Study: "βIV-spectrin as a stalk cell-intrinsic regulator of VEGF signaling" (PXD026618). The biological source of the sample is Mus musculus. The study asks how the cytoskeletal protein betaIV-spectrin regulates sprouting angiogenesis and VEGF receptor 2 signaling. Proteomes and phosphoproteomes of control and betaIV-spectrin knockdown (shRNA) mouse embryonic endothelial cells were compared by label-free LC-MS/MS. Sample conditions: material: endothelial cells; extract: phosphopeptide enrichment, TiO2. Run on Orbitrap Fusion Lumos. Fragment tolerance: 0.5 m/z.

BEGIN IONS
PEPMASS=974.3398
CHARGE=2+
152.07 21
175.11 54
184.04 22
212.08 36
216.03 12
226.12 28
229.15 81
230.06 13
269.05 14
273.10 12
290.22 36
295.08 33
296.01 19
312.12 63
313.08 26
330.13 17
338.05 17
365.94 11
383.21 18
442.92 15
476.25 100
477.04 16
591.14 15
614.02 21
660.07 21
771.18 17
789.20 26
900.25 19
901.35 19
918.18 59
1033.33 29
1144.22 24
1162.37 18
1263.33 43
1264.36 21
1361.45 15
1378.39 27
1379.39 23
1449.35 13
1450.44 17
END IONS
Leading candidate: NNTAADTEDEES(ph)DGEDR - firm
Chemical formula: C69H107N22O42P
Theoretical neutral mass: 1946.6651 Da
Bond coverage: 7 of 16
Protein match: Nipped-B-like protein (Nipbl, Q6KCD5)
Location: 2655-2671
Neutral mass: 1946.665 Da
Peaks accounted for:
175.11	y1
290.22	y2
476.25	y4
591.14	y5
1361.45	y11
229.15	b2
330.13	b3
273.10	y2-NH3
789.20	y7-H3PO4
918.18	y8-H3PO4
1033.33	y9-H3PO4
1162.37	y10-H3PO4
1263.33	y11-H3PO4
1378.39	y12-H3PO4
212.08	b2-NH3
312.12	b3-H2O
383.21	b4-H2O
1264.36	y11-H3PO4 iso1
1379.39	y12-H3PO4 iso1